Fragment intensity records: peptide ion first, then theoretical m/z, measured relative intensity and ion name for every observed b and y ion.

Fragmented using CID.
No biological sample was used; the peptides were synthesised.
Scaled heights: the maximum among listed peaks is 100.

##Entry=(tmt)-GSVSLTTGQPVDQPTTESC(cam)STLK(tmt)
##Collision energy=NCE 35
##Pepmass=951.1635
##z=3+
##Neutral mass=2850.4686
#M/Z|RA|Ion
374.224|2|b2
376.276|27|y1
462.755|2|y6^2
473.292|4|b3
489.360|9|y2
560.324|5|b4
577.800|1|y8^2
590.407|7|y3
628.324|7|y9^2
673.408|7|b5
676.850|28|y10^2
677.440|24|y4
740.879|12|y11^2
774.456|15|b6
798.393|7|y12^2
837.470|11|y5
847.927|1|y13^2
875.504|10|b7
896.453|70|y14^2
924.502|34|y6
932.525|12|b8
988.993|5|y16^2
1039.517|6|y17^2
1053.545|9|y7
1060.584|100|b9
1090.041|4|y18^2
1154.592|7|y8
1157.636|1|b10
1190.099|1|y20^2
1239.633|2|y21^2
1255.640|4|y9
1256.705|18|b11
1352.693|34|y10
1371.732|11|b12
1480.751|3|y11
1499.790|31|b13
1595.778|2|y12
1697.891|2|b15
1791.900|3|y14
1927.981|2|b17
END

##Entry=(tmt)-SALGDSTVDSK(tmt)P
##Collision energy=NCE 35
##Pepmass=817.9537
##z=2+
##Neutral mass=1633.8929
#M/Z|RA|Ion
317.202|5|b1
388.239|7|b2
473.328|5|y2
501.323|12|b3
558.345|4|b4
560.361|44|y3
624.338|3|y10^2
659.856|4|y11^2
673.372|46|b5
675.387|10|y4
760.404|100|b6
774.456|8|y5
861.452|4|b7
875.504|2|y6
960.520|4|b8
962.536|25|y7
1075.547|44|b9
1077.562|8|y8
1134.584|8|y9
1162.579|3|b10
1247.668|4|y10
1318.705|2|y11
END

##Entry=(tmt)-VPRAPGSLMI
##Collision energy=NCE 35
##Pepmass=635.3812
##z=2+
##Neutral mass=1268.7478
#M/Z|RA|Ion
263.142|5|y2
329.239|36|b1
404.256|2|b6^2
426.291|1|b2
447.772|10|b7^2
504.314|44|b8^2
520.280|2|y5
569.834|75|b9^2
582.393|7|b3
617.333|29|y6
653.430|7|b4
688.370|4|y7
894.536|4|b7
941.524|100|y9
1007.620|15|b8
1138.660|4|b9
END

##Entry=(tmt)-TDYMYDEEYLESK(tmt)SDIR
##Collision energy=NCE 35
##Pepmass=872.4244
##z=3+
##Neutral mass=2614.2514
#M/Z|RA|Ion
288.203|14|y2
331.218|1|b1
446.245|7|b2
467.780|2|y6^2
490.262|2|y4
609.308|3|b3
670.375|4|y9^2
734.896|3|y10^2
740.349|3|b4
799.417|15|y11^2
847.520|1|y5
856.931|5|y12^2
903.412|2|b5
934.552|2|y6
938.462|1|y13^2
1003.983|1|y14^2
1018.439|9|b6
1063.594|5|y7
1085.514|13|y15^2
1107.022|2|b14^2
1143.028|2|y16^2
1147.482|3|b7
1164.535|100|b15^2
1176.679|1|y8
1221.077|7|b16^2
1276.524|3|b8
1439.587|1|b9
END

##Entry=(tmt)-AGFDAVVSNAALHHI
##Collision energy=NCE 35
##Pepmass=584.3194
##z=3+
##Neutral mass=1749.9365
#M/Z|RA|Ion
269.161|13|y2
295.674|1|y5^2
301.207|5|b1
331.193|2|y6^2
358.229|9|b2
388.214|8|y7^2
406.220|16|y3
431.730|12|y8^2
481.264|14|y9^2
505.297|8|b3
519.304|67|y4
530.799|24|y10^2
566.317|61|y11^2
590.341|12|y5
620.324|21|b4
623.831|2|y12^2
661.378|22|y6
691.361|73|b5
697.365|2|y13^2
725.875|9|y14^2
741.899|20|b13^2
775.421|54|y7
790.430|100|b6
810.428|42|b14^2
862.453|46|y8
889.498|20|b7
961.521|19|y9
976.530|4|b8
END

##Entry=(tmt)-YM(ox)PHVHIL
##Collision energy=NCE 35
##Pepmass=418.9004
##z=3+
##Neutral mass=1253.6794
#M/Z|RA|Ion
132.102|3|y1
241.160|2|y4^2
245.186|5|y2
358.216|1|y6^2
387.694|3|b4^2
393.234|2|b1
437.228|2|b5^2
481.313|5|y4
505.758|100|b6^2
540.269|3|b2
562.300|51|b7^2
873.449|2|b5
END